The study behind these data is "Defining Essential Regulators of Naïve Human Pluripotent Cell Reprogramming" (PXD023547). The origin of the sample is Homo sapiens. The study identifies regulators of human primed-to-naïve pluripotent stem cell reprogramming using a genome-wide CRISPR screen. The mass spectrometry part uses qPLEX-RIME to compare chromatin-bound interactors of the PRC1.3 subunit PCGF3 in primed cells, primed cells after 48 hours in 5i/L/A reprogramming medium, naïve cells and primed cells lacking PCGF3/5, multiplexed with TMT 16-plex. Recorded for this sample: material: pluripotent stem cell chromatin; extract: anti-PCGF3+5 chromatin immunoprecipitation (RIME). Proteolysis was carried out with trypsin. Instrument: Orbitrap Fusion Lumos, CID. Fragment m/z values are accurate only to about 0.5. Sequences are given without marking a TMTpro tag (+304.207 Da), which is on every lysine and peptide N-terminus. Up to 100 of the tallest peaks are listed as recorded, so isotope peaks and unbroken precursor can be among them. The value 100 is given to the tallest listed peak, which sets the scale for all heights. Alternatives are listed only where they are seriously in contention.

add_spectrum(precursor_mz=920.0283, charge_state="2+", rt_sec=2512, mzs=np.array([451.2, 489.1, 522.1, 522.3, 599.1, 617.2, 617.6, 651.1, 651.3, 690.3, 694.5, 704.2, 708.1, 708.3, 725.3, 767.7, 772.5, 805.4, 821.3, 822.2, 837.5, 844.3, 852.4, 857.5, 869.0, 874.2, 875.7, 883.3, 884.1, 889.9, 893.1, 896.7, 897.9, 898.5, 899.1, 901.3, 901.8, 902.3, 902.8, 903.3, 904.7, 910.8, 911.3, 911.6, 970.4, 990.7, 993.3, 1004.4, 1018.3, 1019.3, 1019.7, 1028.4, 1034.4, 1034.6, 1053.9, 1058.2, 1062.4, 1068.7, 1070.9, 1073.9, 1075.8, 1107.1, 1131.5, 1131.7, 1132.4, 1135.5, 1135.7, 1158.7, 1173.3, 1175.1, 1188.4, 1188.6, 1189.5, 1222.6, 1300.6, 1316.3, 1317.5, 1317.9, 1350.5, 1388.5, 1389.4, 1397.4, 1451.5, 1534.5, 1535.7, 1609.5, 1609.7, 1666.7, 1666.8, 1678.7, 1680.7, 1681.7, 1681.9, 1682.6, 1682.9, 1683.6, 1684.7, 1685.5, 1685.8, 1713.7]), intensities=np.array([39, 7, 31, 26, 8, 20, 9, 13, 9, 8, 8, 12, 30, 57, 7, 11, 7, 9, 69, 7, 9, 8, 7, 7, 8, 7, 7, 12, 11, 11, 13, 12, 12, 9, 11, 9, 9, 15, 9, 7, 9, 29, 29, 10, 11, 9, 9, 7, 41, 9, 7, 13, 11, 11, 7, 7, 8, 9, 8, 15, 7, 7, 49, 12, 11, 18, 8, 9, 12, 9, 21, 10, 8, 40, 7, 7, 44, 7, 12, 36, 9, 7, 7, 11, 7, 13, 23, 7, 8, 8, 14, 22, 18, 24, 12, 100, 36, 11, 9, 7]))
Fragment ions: 451.2 y1 +K, 522.1 y2 +A, 651.1 y3 +E, 708.3 y4 +G, 821.3 y5 +L, 1034.4 y7 +NV, 1135.5 y8 +T, 1222.6 y9 +S, 1350.5 y10 +Q, 489.1 b2 +PS, 617.2 b3 +Q, 704.2 b4 +S, 805.4 b5 +T, 1018.3 b7 +NV, 1131.5 b8 +L, 1188.4 b9 +G, 1317.5 b10 +E, 1388.5 b11 +A, 690.3 y4-H2O, 599.1 b3-H2O, 901.3 b6-H2O, 1300.6 b10-NH3, 902.3 b6-NH3 or y6-H2O, 910.8 p-H2O^2, 822.2 y5+i, 1019.3 b7+i, 1389.4 b11+i
Call: PSQSTNVLGEAK (very high, 99%)
PTMs: only the fixed ones
Monoisotopic mass: 1838.0395 Da
Bond coverage: 9 of 11
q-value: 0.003
Protein's organism: Staphylococcus aureus
Specificity: one end was not made by the enzyme
Residues the ladder does not order: P1-S2, N6-V7